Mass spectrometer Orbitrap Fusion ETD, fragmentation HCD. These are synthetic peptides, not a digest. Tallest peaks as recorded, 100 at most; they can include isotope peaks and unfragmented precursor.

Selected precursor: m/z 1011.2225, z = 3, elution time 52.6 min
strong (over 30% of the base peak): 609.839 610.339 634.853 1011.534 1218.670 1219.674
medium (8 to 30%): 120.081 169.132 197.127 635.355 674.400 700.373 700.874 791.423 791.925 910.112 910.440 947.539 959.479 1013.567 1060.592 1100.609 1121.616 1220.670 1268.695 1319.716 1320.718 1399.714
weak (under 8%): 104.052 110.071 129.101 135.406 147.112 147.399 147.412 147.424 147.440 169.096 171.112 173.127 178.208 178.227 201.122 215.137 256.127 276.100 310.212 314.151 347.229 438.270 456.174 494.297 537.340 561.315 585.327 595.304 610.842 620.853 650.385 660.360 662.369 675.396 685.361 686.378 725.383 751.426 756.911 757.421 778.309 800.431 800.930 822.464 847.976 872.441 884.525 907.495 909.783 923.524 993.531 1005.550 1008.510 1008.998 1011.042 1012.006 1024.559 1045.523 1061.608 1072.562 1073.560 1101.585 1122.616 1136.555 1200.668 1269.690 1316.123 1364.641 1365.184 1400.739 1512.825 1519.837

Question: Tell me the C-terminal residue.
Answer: K, lysine.

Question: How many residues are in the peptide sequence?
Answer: The peptide has 29 residues.

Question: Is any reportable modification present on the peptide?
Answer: Negative.

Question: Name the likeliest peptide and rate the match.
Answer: PVLQVHPLESPAMISLTPPTTATGVFSLK, 99%

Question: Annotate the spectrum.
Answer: 104.052: immonium M; 110.071: immonium H; 120.081: immonium F; 129.101: y1-H2O; 147.112: y1; 169.096: int. PA; 169.132: a2; 173.127: int. IS-CO; 197.127: b2; 201.122: int. IS; 215.137: int. LT; 256.127: int. SPA; 310.212: b3; 347.229: y3; 438.270: b4; 494.297: y4; 537.340: b5; 561.315: y11++; 595.304: int. PLESPA; 609.839: y12++; 610.339: y12++ 13C; 610.842: y12++ 13C2; 634.853: b12++; 635.355: b12++ 13C; 650.385: y6; 660.360: y13++; 674.400: b6; 675.396: b6 13C; 700.373: b13++; 700.874: b13++ 13C; 751.426: y7; 756.911: b14++; 757.421: b14++ 13C; 791.423: b15-H2O++; 791.925: b15-H2O++ 13C; 800.431: b15++; 800.930: b15++ 13C; 822.464: y8; 847.976: b16-H2O++; 884.525: b8; 907.495: b17++; 923.524: y9; 1005.550: prec-NH3+++; 1013.567: b9; 1024.559: y10; 1100.609: b10; 1121.616: y11; 1122.616: y11 13C; 1200.668: y12-H2O; 1218.670: y12; 1219.674: y12 13C; 1220.670: y12 13C2; 1268.695: b12; 1269.690: b12 13C; 1319.716: y13; 1320.718: y13 13C; 1399.714: b13; 1400.739: b13 13C; 1512.825: b14; 1519.837: y15

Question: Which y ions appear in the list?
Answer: y1, y3, y4, y6, y7, y8, y9, y10, y11, y12, y13 and y15.

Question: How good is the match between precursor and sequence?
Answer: Calculation gives m/z 1011.2227, hence an error of -0.2 ppm.

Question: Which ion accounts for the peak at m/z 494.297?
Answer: m/z 494.297 is identified as y4, representing the last 4 residues (FSLK), charge 1+.

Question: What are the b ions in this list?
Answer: b2, b3, b4, b5, b6, b8, b9, b10, b12, b13, b14, b15 and b17.